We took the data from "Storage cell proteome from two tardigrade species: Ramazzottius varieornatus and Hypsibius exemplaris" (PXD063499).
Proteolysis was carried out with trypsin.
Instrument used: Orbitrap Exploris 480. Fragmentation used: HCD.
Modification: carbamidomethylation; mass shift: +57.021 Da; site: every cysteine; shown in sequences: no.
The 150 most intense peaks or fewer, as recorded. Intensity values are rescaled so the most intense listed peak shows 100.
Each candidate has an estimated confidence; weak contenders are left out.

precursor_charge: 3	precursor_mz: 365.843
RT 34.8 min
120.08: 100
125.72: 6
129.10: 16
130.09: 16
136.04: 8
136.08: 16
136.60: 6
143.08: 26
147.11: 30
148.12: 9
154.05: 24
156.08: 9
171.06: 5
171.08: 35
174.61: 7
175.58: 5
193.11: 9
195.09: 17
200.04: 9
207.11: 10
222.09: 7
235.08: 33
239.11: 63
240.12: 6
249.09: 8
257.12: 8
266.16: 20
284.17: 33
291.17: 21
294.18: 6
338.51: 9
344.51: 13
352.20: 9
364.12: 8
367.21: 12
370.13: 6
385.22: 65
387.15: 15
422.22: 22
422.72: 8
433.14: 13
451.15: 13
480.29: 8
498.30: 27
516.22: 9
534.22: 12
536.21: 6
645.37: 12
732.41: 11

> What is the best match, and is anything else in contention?
SM(ox)ESFLTHK, near certain, 99%

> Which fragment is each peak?
147.11 y1, 284.17 y2, 385.22 y3, 193.11 y3^2, 498.30 y4, 645.37 y5, 732.41 y6, 235.08 b2, 364.12 b3, 451.15 b4, 129.10 y1-18, 130.09 y1-17, 266.16 y2-18, 367.21 y3-18, 480.29 y4-18, 422.22 y7-18^2, 422.72 y7-17^2, 171.08 b2-64, 387.15 b4-64, 433.14 b4-18, 534.22 b5-64, 344.51 parent-64^3, 239.11 int(TH), 352.20 int(LTH), 120.08 Imm-F, 148.12 y1 isotope, 240.12 int(TH) isotope

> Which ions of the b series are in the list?
b2, b3 and b4.